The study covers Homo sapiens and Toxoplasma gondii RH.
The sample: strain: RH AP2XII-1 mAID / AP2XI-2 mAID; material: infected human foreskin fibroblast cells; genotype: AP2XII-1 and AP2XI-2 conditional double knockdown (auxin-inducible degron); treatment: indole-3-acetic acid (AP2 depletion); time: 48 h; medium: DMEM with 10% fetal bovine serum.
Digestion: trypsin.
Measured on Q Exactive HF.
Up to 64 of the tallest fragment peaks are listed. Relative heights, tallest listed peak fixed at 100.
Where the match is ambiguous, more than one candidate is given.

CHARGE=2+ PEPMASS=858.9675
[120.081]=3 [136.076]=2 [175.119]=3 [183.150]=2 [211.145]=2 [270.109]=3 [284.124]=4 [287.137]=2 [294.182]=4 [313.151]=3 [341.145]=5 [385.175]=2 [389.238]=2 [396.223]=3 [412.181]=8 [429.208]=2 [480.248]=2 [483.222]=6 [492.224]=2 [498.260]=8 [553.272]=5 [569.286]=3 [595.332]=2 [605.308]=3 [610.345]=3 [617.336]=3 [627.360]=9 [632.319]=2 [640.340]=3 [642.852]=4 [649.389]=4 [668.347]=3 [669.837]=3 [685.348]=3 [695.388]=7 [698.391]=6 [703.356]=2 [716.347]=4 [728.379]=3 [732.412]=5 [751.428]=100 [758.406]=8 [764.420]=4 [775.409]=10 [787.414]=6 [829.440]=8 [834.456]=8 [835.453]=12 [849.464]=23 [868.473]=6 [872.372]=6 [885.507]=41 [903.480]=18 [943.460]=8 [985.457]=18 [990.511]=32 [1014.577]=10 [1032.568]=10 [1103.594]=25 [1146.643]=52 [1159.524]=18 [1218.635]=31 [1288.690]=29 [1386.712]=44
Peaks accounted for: 389.238 (y3+ +LEK), 649.389 (y5+ +FI), 764.420 (y6+ +D), 835.453 (y7+ +A), 1146.643 (y10+ +PTL), 1288.690 (y12+ +AA), 287.137 (b3+ +QGT), 429.208 (b5+ +AA), 668.347 (b8+ +AAP), 1032.568 (y9-NH3+), 270.109 (b3-NH3+), 341.145 (b4-NH3+), 412.181 (b5-NH3+), 483.222 (b6-NH3+), 553.272 (b7-H2O+), 640.340 (a8+), 120.081 (F immonium)
ID: QGTAAAAPTLADFILEK (near certain, 99%)
Mods: none | Formula: C77H125N19O25 | Error: +6.4 ppm | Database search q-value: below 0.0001 | Order taken from the database: Q1-T3, T9-L10, F13-I14, L15-K17
Probable second peptide in the scan: LLTPADLSGAGLLMEGR, 2+, precursor 857.47. Ions: 175.119 (y1+), 492.224 (y4+), 605.308 (y5+), 775.409 (y7+), 868.473 (b9+)